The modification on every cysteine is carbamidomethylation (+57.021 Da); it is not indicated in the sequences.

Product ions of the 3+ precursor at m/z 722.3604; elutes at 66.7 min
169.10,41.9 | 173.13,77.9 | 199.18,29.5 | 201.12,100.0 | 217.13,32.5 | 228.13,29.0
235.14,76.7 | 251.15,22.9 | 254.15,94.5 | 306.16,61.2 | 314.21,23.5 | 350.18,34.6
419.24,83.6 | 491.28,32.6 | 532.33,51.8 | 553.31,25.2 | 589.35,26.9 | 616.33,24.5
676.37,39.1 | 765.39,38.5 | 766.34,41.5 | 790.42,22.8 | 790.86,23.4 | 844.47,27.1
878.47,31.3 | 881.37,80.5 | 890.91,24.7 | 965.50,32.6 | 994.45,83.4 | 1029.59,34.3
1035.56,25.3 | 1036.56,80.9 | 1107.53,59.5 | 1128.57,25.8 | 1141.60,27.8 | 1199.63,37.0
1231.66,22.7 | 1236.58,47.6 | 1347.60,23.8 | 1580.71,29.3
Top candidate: GTLLSLSEQELLDCDKTDK
Conf.: 90%
Next best: nothing close
Modifications: only the fixed ones; Monoisotopic mass: 2164.0569 Da; Bond coverage: 8 of 18
Fragment annotation:
254.15,b3-H2O
314.21,internal LLS
491.28,y4
766.34,y6
790.86,y13++
881.37,y7
890.91,y15++
994.45,y8
1107.53,y9
1236.58,y10
1347.60,y11-NH3
1580.71,y13

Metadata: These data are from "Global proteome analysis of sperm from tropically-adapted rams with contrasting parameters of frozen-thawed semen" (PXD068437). The sample under study is from Ovis aries. Experimental condition: strain: hair sheep. The digestion used trypsin. Mass spectrometer used: Q Exactive Plus.